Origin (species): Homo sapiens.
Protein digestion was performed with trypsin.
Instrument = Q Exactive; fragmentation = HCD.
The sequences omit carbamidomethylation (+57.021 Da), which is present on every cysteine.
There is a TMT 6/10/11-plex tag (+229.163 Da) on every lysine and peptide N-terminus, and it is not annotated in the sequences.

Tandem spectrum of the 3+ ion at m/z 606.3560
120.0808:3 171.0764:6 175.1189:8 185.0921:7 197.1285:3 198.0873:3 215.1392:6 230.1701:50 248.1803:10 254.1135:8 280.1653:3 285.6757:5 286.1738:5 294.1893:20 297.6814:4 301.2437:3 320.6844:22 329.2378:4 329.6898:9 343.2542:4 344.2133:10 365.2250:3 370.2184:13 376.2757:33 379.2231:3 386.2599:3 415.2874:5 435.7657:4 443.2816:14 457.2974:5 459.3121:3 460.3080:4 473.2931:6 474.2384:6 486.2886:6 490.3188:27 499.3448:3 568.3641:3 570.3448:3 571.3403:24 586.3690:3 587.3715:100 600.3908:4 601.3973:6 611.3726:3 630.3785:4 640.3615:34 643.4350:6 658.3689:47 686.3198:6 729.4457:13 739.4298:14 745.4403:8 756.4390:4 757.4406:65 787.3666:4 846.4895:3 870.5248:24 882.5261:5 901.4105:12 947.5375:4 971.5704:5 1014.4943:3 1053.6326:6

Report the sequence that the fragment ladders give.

The uncharged mass of the precursor at m/z 606.3560 (3+) is 1816.046 Da.

y series (read from the C-terminus; start 19.018, water plus a proton):
y1 376.2757: +357.2579 = K(+229.16)
y2 490.3188: +114.0431 = N
y3 587.3715: +97.0527 = P
y5 745.4403: +158.0688 = possibly A + S, or G + T (order not shown)
y6 846.4895: +101.0492 = T
y7 947.5375: +101.0480 = T
From the last y ion up to MH+: 869.52 = residues not identified by this step

The b ions, taken from the N-terminus, build up from a proton (1.007):
b1 344.2133: +343.2060 = N with the terminal +229.16
b2 443.2816: +99.0683 = V
b3 571.3403: +128.0587 = Q
b4 658.3689: +87.0286 = S
b5 757.4406: +99.0717 = V
b6 870.5248: +113.0842 = L/I
b7 971.5704: +101.0456 = T

Together the steps give NVQSVLTT[158.0688]PNK, with each open stretch written as its mass. Mass does not tell L from I, so L stands for either.

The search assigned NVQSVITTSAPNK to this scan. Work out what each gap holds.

- SA: calculated 158.069, observed 158.0688
The whole peptide comes to 1816.046 Da, against 1816.046 measured.

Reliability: high, 99%
Explained peaks: 197.1285 internal-IT-H2O; 215.1392 internal-IT; 230.1701 whole tag; 285.6757 y3-NH3++; 294.1893 y3++; 344.2133 b1; 376.2757 y1; 415.2874 a2; 443.2816 b2; 473.2931 y2-NH3; 490.3188 y2; 570.3448 y3-NH3; 571.3403 b3; 587.3715 y3; 630.3785 a4; 640.3615 b4-H2O; 658.3689 b4; 729.4457 a5; 739.4298 b5-H2O; 745.4403 y5; 757.4406 b5; 846.4895 y6; 870.5248 b6; 947.5375 y7; 971.5704 b7